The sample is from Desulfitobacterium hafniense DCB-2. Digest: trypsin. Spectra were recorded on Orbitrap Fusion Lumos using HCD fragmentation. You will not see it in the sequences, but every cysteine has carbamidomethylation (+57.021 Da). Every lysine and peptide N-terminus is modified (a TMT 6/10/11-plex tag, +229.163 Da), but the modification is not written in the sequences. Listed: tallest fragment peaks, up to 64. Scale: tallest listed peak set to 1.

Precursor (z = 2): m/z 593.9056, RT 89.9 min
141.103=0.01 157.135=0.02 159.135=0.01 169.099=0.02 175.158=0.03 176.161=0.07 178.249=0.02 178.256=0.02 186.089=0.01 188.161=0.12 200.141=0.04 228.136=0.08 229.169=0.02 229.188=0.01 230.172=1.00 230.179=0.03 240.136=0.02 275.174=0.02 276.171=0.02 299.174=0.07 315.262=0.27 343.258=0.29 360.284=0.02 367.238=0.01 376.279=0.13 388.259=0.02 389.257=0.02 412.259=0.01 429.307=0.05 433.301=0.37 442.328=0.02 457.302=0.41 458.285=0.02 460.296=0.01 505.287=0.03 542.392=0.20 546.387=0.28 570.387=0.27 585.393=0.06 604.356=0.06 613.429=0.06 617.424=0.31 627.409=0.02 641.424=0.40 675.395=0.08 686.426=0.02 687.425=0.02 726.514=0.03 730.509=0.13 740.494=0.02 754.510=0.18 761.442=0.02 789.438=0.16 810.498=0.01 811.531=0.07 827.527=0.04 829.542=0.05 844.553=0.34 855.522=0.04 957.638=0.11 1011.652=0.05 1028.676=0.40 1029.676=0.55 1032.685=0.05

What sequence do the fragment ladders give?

The neutral mass of the precursor (m/z 593.9056, 2+) is 1185.797 Da.

y series, reading in from the C-terminus, initial value water plus a proton (19.018):
y1 376.279: +357.261 = K(+229.16)
y2 433.301: +57.022 = G
y3 546.387: +113.086 = L/I
y4 617.424: +71.037 = A
y5 730.509: +113.085 = L/I
y6 844.553: +114.044 = N
End of the y ladder to MH+: 342.25 = L/I with the terminal +229.16

b-ion ladder, read starting at the N-terminus, from a single proton (1.007):
b1 343.258: +342.251 = L/I with the terminal +229.16
b2 457.302: +114.044 = N
b3 570.387: +113.085 = L/I
b4 641.424: +71.037 = A
b5 754.510: +113.086 = L/I
b6 811.531: +57.021 = G
Mass difference, last b ion to MH+ minus H2O: 357.26 = K(+229.16)

Result: INLALGK, 1185.785 Da (calculated). Caveat: nothing in these steps tells L from I.

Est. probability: 0.99
Peak assignments: 376.279 -> y1 +K; 433.301 -> y2 +G; 546.387 -> y3 +L; 617.424 -> y4 +A; 730.509 -> y5 +L; 844.553 -> y6 +N; 343.258 -> b1 +I; 457.302 -> b2 +N; 570.387 -> b3 +L; 641.424 -> b4 +A; 754.510 -> b5 +L; 811.531 -> b6 +G; 827.527 -> y6-NH3; 315.262 -> a1; 429.307 -> a2; 542.392 -> a3; 613.429 -> a4; 726.514 -> a5; 585.393 -> parent-NH3^2; 200.141 -> internal NL-CO; 228.136 -> internal NL; 299.174 -> internal NLA; 412.259 -> internal NLAL; 230.172 -> whole tag